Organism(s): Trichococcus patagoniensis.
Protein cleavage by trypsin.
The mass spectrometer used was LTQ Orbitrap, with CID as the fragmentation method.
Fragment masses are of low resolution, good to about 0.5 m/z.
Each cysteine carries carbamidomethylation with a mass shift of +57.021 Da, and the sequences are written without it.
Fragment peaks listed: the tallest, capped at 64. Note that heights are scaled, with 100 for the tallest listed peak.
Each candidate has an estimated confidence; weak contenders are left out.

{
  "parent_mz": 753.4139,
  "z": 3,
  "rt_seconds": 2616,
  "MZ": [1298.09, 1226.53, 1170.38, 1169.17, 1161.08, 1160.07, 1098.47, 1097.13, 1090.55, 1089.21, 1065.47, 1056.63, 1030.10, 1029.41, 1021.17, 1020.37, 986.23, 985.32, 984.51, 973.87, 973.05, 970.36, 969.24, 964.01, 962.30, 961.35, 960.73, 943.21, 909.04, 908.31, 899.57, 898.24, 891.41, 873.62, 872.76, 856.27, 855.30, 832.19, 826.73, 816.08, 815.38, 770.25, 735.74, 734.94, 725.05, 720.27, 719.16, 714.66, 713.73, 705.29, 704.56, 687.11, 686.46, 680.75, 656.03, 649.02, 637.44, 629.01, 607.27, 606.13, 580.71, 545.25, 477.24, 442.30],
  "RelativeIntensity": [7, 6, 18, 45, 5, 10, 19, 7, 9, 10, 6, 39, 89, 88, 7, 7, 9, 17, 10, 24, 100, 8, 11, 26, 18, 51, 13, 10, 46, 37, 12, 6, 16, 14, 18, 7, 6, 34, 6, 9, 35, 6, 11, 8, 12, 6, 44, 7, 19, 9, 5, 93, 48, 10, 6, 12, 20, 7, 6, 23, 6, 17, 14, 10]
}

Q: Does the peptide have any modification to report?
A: No modifications to list.

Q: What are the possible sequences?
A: SLLEADKVELAKELLESAGDK
Assignment confidence: very strong

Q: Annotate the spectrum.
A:
y6 606.13
y7 719.16
y8 832.19
y9 961.35
y10²⁺ 545.25
y11²⁺ 580.71
y12²⁺ 637.44
y15²⁺ 815.38
y16²⁺ 872.76
y17²⁺ 908.31
y18²⁺ 973.05
y19²⁺ 1029.41
b8 856.27
b9 985.32
b10 1098.47
b13²⁺ 713.73
b14²⁺ 770.25
b15²⁺ 826.73
b16²⁺ 891.41
b20²⁺ 1056.63
y9-H2O 943.21
y18-H2O²⁺ 964.01
y19-H2O²⁺ 1020.37
y18³⁺ or b12²⁺ 649.02
y6 M+1 607.27
y7 M+1 720.27
y9 M+1 962.30
b9 M+1 986.23

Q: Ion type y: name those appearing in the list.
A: y6, y7, y8, y9, y10, y11, y12, y15, y16, y17, y18 and y19.

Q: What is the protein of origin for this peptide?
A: Phosphoglycerate kinase (pgk, A0A2T5IN96), residues 241 to 261.

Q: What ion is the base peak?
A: mz=973.05; ion=y18²⁺; description=the last 18 residues (EADKVELAKELLESAGDK), charge 2+

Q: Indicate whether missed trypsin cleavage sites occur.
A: It contains 2, located after K7 and K12.